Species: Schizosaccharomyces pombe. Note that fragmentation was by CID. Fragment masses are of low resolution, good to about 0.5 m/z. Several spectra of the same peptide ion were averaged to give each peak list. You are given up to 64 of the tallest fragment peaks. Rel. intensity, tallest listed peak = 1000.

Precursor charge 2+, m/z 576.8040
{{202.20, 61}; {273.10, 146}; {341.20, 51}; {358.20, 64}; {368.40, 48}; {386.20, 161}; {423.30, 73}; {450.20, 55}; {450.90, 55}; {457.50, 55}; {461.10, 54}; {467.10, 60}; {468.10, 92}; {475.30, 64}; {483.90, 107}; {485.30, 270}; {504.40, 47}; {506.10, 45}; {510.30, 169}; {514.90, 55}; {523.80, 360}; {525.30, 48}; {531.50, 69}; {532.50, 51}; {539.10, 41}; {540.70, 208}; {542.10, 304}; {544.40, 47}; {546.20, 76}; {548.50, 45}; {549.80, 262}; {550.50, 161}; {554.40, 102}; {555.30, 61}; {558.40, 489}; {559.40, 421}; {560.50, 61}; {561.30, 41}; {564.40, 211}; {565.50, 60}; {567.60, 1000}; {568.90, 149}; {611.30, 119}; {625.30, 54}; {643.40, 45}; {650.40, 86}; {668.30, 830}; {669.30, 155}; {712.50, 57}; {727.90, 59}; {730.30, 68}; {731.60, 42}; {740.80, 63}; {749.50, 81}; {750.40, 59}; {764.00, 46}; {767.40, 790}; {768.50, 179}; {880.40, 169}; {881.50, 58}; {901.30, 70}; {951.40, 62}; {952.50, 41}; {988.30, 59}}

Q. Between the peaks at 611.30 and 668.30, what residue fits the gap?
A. gap=57.00; residue=glycine (G); residue mass=57.02

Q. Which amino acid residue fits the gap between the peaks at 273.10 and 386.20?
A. The difference is 113.10, which corresponds to leucine or isoleucine (L/I), residue mass 113.08.

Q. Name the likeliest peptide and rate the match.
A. {"SNAIVGTSFTR": "99%"}

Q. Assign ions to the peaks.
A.
mz,ion
423.30,y3
510.30,y4
611.30,y5
668.30,y6
767.40,y7
880.40,y8
202.20,b2
273.10,b3
386.20,b4
485.30,b5
643.40,b7
730.30,b8
650.40,y6-H2O
525.30,b6-NH3
625.30,b7-H2O
358.20,a4
567.60,parent-H2O^2
669.30,y6 M+1
768.50,y7 M+1
881.50,y8 M+1

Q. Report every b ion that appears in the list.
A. b2, b3, b4, b5, b7 and b8.

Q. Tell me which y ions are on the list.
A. y3, y4, y5, y6, y7 and y8.

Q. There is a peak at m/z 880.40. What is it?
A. m/z 880.40, ion y8, the last 8 residues (IVGTSFTR), charge 1+.